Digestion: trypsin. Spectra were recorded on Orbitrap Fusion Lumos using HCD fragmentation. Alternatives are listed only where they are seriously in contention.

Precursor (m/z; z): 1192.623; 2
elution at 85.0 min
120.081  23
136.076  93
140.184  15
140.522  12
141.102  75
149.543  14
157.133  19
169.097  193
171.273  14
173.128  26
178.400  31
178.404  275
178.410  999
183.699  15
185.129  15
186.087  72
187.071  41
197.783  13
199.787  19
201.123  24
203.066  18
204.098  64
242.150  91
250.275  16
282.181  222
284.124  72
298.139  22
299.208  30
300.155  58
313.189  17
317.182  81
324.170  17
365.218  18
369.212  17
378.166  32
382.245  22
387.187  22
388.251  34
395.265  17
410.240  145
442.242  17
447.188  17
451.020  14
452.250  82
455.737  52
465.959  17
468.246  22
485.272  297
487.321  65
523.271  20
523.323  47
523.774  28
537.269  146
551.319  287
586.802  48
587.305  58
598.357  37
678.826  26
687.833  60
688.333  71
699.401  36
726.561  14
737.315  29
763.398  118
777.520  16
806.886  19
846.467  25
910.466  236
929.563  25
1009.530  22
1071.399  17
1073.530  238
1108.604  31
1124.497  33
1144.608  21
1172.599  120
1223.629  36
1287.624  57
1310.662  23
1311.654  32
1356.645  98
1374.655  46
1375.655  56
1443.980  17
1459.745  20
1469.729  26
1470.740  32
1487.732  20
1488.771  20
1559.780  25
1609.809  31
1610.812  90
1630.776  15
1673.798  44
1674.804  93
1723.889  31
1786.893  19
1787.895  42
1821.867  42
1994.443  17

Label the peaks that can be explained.
204.098 = y2, 317.182 = y3, 485.272 = y5, 598.357 = y6, 452.250 = b1, 551.319 = b2, 763.398 = b4, 910.466 = b5, 1073.530 = b6, 1172.599 = b7, 1287.624 = b8, 1374.655 = b9, 1487.732 = b10, 1673.798 = b12, 1786.893 = b13, 186.087 = y2-H2O, 187.071 = y2-NH3, 300.155 = y3-NH3, 468.246 = y5-NH3, 487.321 = b2-CH4SO, 699.401 = b4-CH4SO, 846.467 = b5-CH4SO, 1009.530 = b6-CH4SO, 1108.604 = b7-CH4SO, 1223.629 = b8-CH4SO, 1310.662 = b9-CH4SO, 1356.645 = b9-H2O, 1469.729 = b10-H2O, 1609.809 = b12-CH4SO, 523.323 = a2, 1144.608 = a7, 1459.745 = a10, 282.181 = internal-LPA, 313.189 = internal-ALQ, 378.166 = internal-YVD, 387.187 = internal-DSIA, 395.265 = internal-LLPA, 410.240 = internal-PALQ, 737.315 = internal-PDFYVD, 120.081 = imm(F), 136.076 = imm(Y), 1311.654 = b9-CH4SO M+1, 1375.655 = b9 M+1, 1470.740 = b10-H2O M+1

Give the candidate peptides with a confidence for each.
1. [+304.2071]-M[+15.9949]VPDFYVDSIADLLPALQG - 99%

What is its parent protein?
Glycerol-3-phosphate phosphatase (PGP, A6NDG6), residues 303 to 321.

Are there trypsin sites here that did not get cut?
None were missed.

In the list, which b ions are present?
b1, b2, b4, b5, b6, b7, b8, b9, b10, b12 and b13.